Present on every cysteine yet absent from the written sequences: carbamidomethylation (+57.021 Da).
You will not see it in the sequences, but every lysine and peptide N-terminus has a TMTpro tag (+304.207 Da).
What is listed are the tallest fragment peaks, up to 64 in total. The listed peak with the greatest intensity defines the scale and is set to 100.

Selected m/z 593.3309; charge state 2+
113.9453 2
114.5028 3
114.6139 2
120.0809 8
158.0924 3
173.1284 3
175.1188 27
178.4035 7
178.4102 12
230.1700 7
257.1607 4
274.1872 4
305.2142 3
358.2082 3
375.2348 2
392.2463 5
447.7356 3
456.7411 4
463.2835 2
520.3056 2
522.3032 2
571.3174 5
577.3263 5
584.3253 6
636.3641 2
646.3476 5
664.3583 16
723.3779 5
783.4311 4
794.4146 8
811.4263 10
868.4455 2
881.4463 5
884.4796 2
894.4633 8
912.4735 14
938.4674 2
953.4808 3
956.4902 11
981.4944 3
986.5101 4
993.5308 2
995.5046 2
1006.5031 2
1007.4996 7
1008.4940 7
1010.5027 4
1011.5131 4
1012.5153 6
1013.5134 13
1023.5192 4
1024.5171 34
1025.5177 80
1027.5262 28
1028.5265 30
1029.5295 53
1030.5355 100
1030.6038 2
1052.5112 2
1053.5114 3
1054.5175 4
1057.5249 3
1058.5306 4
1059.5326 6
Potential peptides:
1. SQGSVTFR (0.90)
PTMs: only the fixed ones
Theoretical neutral mass: 1184.6474 Da
Explained intensity: 15%
Bonds covered: 5 of 7
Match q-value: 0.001
Protein match: Zinc finger protein 140 (ZNF140, P52738)
Position in protein: 2-9
Organism: Homo sapiens
Stretches of unproven order: V5-F7
Explained peaks:
113.9453 2 none
114.5028 3 none
114.6139 2 none
120.0809 8 immonium F
158.0924 3 y1-NH3+
173.1284 3 none
175.1188 27 y1+
178.4035 7 none
178.4102 12 none
230.1700 7 none
257.1607 4 none
274.1872 4 none
305.2142 3 intact tag
358.2082 3 none
375.2348 2 none
392.2463 5 b1+
447.7356 3 none
456.7411 4 none
463.2835 2 none
520.3056 2 b2+
522.3032 2 y4+
571.3174 5 none
577.3263 5 b3+
584.3253 6 precursor-H2O++
636.3641 2 a4+
646.3476 5 b4-H2O+
664.3583 16 b4+
723.3779 5 none
783.4311 4 none
794.4146 8 y7+
811.4263 10 none
868.4455 2 none
881.4463 5 none
884.4796 2 none
894.4633 8 none
912.4735 14 none
938.4674 2 none
953.4808 3 none
956.4902 11 none
981.4944 3 none
986.5101 4 none
993.5308 2 b7-H2O+
995.5046 2 none
1006.5031 2 none
1007.4996 7 none
1008.4940 7 none
1010.5027 4 none
1011.5131 4 none
1012.5153 6 none
1013.5134 13 none
1023.5192 4 none
1024.5171 34 none
1025.5177 80 none
1027.5262 28 none
1028.5265 30 none
1029.5295 53 none
1030.5355 100 none
1030.6038 2 none
1052.5112 2 none
1053.5114 3 none
1054.5175 4 none
1057.5249 3 none
1058.5306 4 none
1059.5326 6 none

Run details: The sample originates from Homo sapiens. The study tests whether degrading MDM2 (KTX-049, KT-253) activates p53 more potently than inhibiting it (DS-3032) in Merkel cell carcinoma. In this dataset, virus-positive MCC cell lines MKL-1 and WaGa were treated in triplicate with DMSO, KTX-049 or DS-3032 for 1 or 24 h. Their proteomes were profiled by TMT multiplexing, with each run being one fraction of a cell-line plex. Cleavage enzyme: trypsin. Acquisition: HCD on Orbitrap Fusion Lumos.